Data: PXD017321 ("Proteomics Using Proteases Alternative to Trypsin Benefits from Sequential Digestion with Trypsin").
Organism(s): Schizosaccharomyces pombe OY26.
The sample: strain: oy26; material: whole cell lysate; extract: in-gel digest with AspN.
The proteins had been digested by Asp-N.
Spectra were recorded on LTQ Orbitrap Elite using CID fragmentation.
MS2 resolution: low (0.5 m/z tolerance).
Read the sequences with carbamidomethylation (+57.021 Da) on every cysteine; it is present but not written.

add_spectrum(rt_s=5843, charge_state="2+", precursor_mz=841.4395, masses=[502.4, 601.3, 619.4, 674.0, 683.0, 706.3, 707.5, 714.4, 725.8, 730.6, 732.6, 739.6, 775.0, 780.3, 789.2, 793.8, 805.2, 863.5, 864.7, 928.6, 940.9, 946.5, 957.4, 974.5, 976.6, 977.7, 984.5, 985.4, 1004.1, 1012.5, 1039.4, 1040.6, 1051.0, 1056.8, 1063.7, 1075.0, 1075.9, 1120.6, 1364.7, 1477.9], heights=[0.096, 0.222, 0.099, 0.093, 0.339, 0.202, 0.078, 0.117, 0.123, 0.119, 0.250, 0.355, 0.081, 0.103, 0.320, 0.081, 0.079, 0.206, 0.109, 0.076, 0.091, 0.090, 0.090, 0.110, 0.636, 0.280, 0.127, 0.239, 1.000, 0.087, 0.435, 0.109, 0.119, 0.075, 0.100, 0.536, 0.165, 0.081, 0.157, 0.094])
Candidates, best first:
  MLLYKDVISGDELVS | 0.99
PTMs: none; Molecular formula: C75H124N16O25S; Monoisotopic mass: 1680.8644 Da; Share of listed intensity explained: 41%; Backbone bonds with an ion: 7 of 14; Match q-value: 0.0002; From protein: Translationally-controlled tumor protein homolog (p23fy, Q10344); Residues: 1-15; Stretches of unproven order: M1-V7, D11-E12
Assigned peaks: 619.4 (y6), 706.3 (y7), 863.5 (b7), 976.6 (b8), 1063.7 (b9), 1120.6 (b10), 1364.7 (b12), 683.0 (b12^2+), 1477.9 (b13), 739.6 (b13^2+), 789.2 (b14^2+), 601.3 (y6-H2O), 707.5 (y7 iso1), 977.7 (b8 iso1)